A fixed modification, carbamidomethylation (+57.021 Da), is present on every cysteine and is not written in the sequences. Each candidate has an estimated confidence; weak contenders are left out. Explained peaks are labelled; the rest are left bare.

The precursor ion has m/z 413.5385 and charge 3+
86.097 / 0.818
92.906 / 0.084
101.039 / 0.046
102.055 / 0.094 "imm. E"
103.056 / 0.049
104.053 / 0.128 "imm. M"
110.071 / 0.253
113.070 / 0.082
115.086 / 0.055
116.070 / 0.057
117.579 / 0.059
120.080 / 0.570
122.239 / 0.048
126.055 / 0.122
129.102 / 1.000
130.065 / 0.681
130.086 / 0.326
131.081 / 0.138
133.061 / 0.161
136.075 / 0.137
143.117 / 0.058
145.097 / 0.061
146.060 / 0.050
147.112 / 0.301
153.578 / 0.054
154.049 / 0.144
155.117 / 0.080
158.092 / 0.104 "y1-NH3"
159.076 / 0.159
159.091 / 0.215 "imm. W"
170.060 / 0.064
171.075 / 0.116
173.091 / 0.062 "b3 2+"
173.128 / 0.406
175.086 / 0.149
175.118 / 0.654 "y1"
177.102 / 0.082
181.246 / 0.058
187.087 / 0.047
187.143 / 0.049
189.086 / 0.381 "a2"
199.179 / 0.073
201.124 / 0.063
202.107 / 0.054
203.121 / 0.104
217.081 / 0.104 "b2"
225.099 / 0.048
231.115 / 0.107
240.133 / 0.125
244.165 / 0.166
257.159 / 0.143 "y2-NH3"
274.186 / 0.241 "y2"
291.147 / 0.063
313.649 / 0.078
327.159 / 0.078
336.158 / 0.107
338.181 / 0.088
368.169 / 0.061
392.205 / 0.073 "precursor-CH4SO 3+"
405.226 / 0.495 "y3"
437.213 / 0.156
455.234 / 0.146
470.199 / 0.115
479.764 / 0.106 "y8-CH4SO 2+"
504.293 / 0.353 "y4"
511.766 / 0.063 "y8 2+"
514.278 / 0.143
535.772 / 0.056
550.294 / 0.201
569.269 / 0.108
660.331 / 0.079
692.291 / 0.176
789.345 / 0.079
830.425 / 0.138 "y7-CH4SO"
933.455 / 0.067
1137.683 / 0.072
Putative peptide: SEKGWM[Oxidation]VMVR, 99%
Modifications: oxidation on M6
Formula: C53H87N15O15S2
Error: -0.9 ppm
Explained intensity: 27%
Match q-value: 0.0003
Observed mass: 1237.594 Da
Residues whose order the peaks leave open: S1-E2, G4-M6

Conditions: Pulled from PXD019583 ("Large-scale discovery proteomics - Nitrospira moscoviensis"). The sample originates from Nitrospira moscoviensis. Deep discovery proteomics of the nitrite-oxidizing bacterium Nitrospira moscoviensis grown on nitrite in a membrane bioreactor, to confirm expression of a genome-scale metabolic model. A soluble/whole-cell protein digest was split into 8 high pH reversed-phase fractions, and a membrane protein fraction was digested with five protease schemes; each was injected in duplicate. The sample was digested using trypsin. The mass spectrometer used for acquisition was Q Exactive.